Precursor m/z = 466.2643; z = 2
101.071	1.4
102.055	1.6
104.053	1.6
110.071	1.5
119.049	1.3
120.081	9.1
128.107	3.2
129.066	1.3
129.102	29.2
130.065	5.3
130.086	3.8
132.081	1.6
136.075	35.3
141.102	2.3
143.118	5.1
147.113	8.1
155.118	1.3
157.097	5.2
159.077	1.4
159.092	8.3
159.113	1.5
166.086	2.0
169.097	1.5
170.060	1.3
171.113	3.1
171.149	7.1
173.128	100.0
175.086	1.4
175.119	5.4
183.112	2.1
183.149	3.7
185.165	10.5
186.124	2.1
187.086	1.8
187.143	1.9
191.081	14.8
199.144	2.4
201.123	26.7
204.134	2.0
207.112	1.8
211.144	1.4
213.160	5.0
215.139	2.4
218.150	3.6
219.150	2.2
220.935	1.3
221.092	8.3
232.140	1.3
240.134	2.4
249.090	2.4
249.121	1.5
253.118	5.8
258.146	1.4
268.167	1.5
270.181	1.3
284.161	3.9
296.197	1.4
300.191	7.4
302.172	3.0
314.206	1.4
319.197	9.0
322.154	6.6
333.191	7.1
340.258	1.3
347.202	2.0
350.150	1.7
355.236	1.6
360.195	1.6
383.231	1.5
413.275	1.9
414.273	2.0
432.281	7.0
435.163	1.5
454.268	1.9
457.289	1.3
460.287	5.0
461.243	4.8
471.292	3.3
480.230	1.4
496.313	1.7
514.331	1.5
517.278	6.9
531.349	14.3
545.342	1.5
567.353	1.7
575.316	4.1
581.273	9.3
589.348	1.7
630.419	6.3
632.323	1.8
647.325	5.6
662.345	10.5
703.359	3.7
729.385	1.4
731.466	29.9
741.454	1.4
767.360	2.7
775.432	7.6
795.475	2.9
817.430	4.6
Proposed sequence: GVLSDLATR
Est. probability: 90%
PTMs: none | Chemical formula: C39H70N12O14 | Monoisotopic mass: 930.5134 Da | Mass error: +0.6 ppm | Explained intensity: 12% | Cleavages seen: 6 of 8 | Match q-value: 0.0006 | Precursor neutral mass: 930.514 Da | Stretches of unproven order: G1-V2, A7-T8
What each peak is: [(129.102, "a2"), (662.345, "y6"), (775.432, "y7"), (175.119, "y1"), (157.097, "b2"), (460.287, "y4"), (575.316, "y5"), (347.202, "y3"), (270.181, "b3")]

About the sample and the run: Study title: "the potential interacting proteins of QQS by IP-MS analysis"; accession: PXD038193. The origin of the sample is Arabidopsis thaliana. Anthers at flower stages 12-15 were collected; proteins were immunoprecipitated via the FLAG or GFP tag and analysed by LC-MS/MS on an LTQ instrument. Experimental condition: material: anthers; time: flower stage 12-15; genotype: QQS overexpression (35S:QQS-GFP); extract: anti-GFP immunoprecipitation. Enzyme: trypsin. For these measurements the instrument was LTQ and fragmentation was done by HCD.